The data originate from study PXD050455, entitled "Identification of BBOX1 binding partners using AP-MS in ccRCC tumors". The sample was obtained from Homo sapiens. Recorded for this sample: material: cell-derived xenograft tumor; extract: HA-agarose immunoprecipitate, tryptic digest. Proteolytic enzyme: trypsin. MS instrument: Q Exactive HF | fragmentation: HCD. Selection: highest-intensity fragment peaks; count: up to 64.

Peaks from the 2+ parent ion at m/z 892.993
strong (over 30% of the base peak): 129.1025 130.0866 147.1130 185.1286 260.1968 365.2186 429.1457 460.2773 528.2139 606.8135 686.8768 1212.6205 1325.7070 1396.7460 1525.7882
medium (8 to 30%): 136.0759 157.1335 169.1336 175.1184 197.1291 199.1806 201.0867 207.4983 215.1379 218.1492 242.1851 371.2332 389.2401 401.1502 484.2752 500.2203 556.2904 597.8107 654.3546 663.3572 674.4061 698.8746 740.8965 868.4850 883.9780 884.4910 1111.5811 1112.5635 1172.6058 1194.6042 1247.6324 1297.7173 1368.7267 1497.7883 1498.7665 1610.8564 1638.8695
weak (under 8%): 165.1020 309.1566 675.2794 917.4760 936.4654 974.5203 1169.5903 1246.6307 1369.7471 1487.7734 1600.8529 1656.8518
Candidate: ALIDALRDNETLAELK [0.99]
Elemental formula: C77H133N21O27
Theoretical neutral mass: 1783.9680 Da
Share of listed intensity explained: 74%
Protein match: Tropomodulin-3 (TMOD3, Q9NYL9)
Location: 274-289
Organism: Homo sapiens
Observed mass: 1783.971 Da
Peptide ends: one end was not made by the enzyme
Stretches of unproven order: A1-L2, L6-D8, N9-E10
What each peak is:
- 1525.7882: b14
- 260.1968: y2
- 147.1130: y1
- 129.1025: y1-H2O
- 1212.6205: b11
- 1396.7460: b13
- 606.8135: b11++
- 686.8768: y12++
- 1325.7070: b12
- 130.0866: y1-NH3
- 460.2773: y4
- 185.1286: b2
- 1111.5811: b10
- 1638.8695: b15
- 597.8107: b11-H2O++
- 654.3546: b12-H2O++
- 389.2401: y3
- 371.2332: y3-H2O
- 883.9780: parent-H2O++
- 1497.7883: a14
- 1194.6042: b11-H2O
- 157.1335: a2
- 556.2904: b10++
- 242.1851: y2-H2O
- 197.1291: int. TL-H2O
- 868.4850: b8
- 1297.7173: a12
- 201.0867: int. AE
- 663.3572: b12++
- 484.2752: b5
- 215.1379: int. TL
- 698.8746: b13++
- 674.4061: y6
- 1487.7734: y13
- 1600.8529: y14